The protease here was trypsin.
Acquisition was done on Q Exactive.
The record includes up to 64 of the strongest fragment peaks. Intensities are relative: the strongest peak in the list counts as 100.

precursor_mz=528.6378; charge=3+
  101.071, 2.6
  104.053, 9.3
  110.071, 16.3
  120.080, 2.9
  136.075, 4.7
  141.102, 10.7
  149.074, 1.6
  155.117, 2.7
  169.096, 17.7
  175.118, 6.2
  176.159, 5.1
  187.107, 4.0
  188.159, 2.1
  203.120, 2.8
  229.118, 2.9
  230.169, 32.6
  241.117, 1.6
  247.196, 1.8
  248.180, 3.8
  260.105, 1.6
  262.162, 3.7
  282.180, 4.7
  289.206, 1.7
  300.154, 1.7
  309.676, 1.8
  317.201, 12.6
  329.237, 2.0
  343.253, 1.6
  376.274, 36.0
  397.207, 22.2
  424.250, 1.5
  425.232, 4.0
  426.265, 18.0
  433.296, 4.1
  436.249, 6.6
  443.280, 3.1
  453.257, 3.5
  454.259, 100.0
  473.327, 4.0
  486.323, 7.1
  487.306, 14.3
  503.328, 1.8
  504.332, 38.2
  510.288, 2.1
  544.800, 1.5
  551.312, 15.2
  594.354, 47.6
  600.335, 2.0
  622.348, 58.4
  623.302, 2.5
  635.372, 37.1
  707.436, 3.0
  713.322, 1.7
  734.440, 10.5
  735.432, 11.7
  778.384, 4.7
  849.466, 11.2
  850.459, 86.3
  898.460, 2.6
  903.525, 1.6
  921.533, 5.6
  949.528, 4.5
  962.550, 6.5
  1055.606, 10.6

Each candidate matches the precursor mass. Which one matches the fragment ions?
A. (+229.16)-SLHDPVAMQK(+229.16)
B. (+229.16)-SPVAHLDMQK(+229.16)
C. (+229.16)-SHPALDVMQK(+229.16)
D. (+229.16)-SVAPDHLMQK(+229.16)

Best fit: C
In terms of matched b and y ions, the counts are 5 for A, 5 for B, 14 for C and 6 for D.

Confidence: 99%
Labelled peaks:
imm(Q)	101.071
imm(M)	104.053
imm(H)	110.071
PA-CO internal	141.102
PA internal	169.096
LD internal	229.118
intact tag	230.169
MQ internal	260.105
PAL internal	282.180
a1	289.206
ALD internal	300.154
y3-NH3^2	309.676
b1	317.201
y1	376.274
PALD internal	397.207
y5^2	425.232
a2	426.265
b2-H2O	436.249
b2	454.259
y2-H2O	486.323
y2-NH3	487.306
y2	504.332
b3	551.312
a4	594.354
b4	622.348
y3	635.372
a5	707.436
y4	734.440
b5	735.432
y5	849.466
b6	850.459
a7	921.533
b7	949.528
y6	962.550